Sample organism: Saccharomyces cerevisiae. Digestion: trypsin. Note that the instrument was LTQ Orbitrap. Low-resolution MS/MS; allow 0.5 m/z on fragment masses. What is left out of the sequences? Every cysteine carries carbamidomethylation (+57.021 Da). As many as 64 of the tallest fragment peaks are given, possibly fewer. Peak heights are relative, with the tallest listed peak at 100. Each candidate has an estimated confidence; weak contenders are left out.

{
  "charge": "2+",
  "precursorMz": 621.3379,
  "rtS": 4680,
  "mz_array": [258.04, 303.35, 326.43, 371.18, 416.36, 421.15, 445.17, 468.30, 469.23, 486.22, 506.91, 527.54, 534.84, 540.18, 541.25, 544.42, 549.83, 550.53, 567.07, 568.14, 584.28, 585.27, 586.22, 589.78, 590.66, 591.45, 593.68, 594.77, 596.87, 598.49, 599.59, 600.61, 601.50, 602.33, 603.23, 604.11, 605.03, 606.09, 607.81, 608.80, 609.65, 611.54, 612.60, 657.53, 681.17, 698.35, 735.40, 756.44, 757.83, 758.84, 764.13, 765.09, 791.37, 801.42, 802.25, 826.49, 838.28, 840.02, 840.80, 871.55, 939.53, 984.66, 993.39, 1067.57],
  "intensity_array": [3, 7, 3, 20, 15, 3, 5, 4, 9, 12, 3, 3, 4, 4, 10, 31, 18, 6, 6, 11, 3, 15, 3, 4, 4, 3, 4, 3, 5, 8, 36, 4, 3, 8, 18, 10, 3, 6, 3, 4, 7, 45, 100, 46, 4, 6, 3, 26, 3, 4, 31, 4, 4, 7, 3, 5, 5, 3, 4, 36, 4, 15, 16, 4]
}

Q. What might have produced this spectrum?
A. CPLDVLQLQR
Posterior probability: 99%

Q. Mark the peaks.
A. 303.35 is y2 | 416.36 is y3 | 544.42 is y4 | 657.53 is y5 | 756.44 is y6 | 871.55 is y7 | 984.66 is y8 | 541.25 is y9^2 | 371.18 is b3 | 486.22 is b4 | 585.27 is b5 | 698.35 is b6 | 826.49 is b7 | 939.53 is b8 | 1067.57 is b9 | 468.30 is b4-18 | 469.23 is b4-17 | 612.60 is prec-18^2 | 586.22 is b5 iso1

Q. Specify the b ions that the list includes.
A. b3, b4, b5, b6, b7, b8 and b9.

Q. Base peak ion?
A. The peak at m/z 612.60 is the ion prec-18^2, which here means the whole peptide after loss of water.